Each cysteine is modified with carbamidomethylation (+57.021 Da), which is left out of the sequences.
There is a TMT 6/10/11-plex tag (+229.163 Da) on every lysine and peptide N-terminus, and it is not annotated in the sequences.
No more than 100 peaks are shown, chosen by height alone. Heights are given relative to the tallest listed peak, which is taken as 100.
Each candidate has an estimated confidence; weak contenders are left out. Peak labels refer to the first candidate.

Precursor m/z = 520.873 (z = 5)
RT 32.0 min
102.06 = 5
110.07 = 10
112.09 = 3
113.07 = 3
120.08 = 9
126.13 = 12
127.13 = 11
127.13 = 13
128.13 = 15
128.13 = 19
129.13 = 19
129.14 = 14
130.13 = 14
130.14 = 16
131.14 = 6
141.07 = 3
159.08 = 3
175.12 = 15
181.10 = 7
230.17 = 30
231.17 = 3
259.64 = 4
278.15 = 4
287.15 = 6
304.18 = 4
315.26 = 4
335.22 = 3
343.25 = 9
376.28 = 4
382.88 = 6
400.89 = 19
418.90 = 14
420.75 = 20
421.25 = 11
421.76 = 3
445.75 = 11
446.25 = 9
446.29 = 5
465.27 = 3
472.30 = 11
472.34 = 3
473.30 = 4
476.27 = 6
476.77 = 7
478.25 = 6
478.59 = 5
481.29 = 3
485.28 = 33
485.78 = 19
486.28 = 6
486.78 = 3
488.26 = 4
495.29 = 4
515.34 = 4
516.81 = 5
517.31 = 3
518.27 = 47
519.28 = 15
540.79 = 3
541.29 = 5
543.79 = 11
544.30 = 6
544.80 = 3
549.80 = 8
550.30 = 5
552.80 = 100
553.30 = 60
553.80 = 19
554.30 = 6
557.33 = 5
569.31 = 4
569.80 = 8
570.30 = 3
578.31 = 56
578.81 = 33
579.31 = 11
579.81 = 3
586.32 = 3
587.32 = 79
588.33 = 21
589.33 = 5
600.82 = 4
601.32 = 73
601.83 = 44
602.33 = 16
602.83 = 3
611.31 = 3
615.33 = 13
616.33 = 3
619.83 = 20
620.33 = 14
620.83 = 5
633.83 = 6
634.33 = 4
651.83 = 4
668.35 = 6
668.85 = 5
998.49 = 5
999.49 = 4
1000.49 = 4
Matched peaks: {"175.12": "y1 +R", "335.22": "y3++ +HK", "420.75": "y5++ +GN", "485.28": "y6++ +E", "549.80": "y7++ +E", "578.31": "y8++ +G", "651.83": "y9++ +M[Oxidation]", "343.25": "b1 +L", "472.30": "b2 +E", "587.32": "b3 +D", "445.75": "b5++ +FR", "495.29": "b6++ +V", "552.80": "b7++ +D", "601.32": "b8++ +P", "476.27": "y6-H2O++", "476.77": "y6-NH3++", "540.79": "y7-H2O++", "569.80": "y8-NH3++", "619.83": "y9-CH4SO++", "543.79": "b7-H2O++", "315.26": "a1", "304.18": "int(FR)", "518.27": "int(DFRV)", "102.06": "E immonium", "110.07": "H immonium", "112.09": "R-NH3 immonium", "120.08": "F immonium", "230.17": "cleaved tag", "126.13": "reporter", "127.13": "reporter", "127.13": "reporter", "128.13": "reporter", "128.13": "reporter", "129.13": "reporter", "129.14": "reporter", "130.13": "reporter", "130.14": "reporter", "131.14": "reporter", "231.17": "cleaved tag isotope", "421.25": "y5++ isotope", "421.76": "y5++ 2nd isotope", "446.25": "b5++ isotope", "473.30": "b2 isotope", "485.78": "y6++ isotope", "486.28": "y6++ 2nd isotope", "486.78": "y6++ 3rd isotope", "519.28": "int(DFRV) isotope", "544.30": "b7-H2O++ isotope", "544.80": "b7-H2O++ 2nd isotope", "550.30": "y7++ isotope", "553.30": "b7++ isotope", "553.80": "b7++ 2nd isotope", "554.30": "b7++ 3rd isotope", "570.30": "y8-NH3++ isotope", "578.81": "y8++ isotope", "579.31": "y8++ 2nd isotope", "579.81": "y8++ 3rd isotope", "588.33": "b3 isotope", "589.33": "b3 2nd isotope", "601.83": "b8++ isotope", "602.33": "b8++ 2nd isotope", "602.83": "b8++ 3rd isotope", "620.33": "y9-CH4SO++ isotope", "620.83": "y9-CH4SO++ 2nd isotope"}
Rank 1: LEDFRVDPPM[Oxidation]GEEGNHKR 99%
PTMs: oxidation on M10
Monoisotopic mass: 2599.3219 Da
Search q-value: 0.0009
Species: Mus musculus

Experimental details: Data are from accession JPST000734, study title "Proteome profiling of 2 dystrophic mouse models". The specimen is from Mus musculus. Experimental condition: strain: C57BL/6 background; material: tibialis anterior muscle; health: mixed: healthy and Duchenne muscular dystrophy models; multiplexed genotypes: wild type, mdx, mdx52 (3 mice each); fraction: IEF fraction 72. Proteolytic enzyme: trypsin. MS/MS on Q Exactive, fragmentation by HCD.